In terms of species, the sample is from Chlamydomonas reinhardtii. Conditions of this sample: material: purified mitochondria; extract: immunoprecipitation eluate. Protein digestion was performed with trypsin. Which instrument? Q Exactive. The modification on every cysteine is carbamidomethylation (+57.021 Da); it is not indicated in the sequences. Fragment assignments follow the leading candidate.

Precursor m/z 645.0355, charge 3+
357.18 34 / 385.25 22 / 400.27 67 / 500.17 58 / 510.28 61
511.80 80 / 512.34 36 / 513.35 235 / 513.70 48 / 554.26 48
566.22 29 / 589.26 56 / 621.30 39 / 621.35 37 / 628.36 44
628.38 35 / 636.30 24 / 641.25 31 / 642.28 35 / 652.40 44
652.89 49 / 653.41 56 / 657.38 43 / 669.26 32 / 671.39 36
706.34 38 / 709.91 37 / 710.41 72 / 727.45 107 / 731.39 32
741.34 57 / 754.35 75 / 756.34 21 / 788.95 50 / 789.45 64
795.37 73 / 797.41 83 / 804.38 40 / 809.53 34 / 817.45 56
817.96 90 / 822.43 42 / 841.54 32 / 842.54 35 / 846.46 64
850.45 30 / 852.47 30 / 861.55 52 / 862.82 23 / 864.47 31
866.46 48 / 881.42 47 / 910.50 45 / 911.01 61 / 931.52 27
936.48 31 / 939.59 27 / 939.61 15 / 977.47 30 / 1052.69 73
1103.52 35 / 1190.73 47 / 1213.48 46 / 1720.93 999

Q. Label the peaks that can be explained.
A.
m/z 1720.93: y16
m/z 513.35: y4
m/z 727.45: y6
m/z 817.96: y15++ isotope
m/z 1052.69: y9
m/z 710.41: y6-NH3
m/z 400.27: y3
m/z 789.45: y14++ isotope
m/z 911.01: y17++ isotope
m/z 817.45: y15++
m/z 788.95: y14++
m/z 881.42: b9
m/z 910.50: y17++
m/z 652.40: y11++
m/z 709.91: y12++
m/z 628.38: y5
m/z 977.47: b10-NH3
m/z 852.47: y16-NH3++
m/z 939.59: y8

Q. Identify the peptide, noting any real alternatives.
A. LVSGGTDNHIVLVDLRPK (90%); alternatively LVSGGTDNHLVLVDLRPK (5%)
I/L variants: identical fragment masses.

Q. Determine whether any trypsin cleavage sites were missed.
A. No.

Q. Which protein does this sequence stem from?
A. Serine hydroxymethyltransferase (shmt, Q8W4V3), residues 384 to 401.